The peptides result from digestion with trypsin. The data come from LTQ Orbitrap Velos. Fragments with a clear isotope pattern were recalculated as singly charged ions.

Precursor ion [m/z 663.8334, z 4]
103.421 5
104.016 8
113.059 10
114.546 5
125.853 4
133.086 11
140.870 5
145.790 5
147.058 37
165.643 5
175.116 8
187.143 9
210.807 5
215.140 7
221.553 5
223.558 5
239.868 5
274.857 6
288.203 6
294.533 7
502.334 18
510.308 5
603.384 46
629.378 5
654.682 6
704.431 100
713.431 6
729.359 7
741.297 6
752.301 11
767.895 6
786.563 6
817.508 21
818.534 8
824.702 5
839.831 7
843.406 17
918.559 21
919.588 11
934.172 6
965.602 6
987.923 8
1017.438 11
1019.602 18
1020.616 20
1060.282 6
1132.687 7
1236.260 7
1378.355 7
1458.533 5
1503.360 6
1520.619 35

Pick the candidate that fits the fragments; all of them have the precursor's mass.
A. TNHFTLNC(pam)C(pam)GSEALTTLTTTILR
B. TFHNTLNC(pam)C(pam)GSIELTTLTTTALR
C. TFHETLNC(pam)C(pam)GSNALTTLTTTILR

Best fit: C
Ion matches (b and y): 11 for A, 2 for B and 14 for C.

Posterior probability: 99%
Marked peaks:
- 175.12: y1 +R
- 288.20: y2 +L
- 502.33: y4 +TI
- 603.38: y5 +T
- 704.43: y6 +T
- 817.51: y7 +L
- 918.56: y8 +T
- 1019.60: y9 +T
- 510.31: y9(2+)
- 1132.69: y10 +L
- 729.36: b6
- 843.41: b7 +N
- 1017.44: b8 +C(pam)
- 1520.62: b13
- 752.30: b13-17(2+)
- 187.14: int TL-28
- 215.14: int TL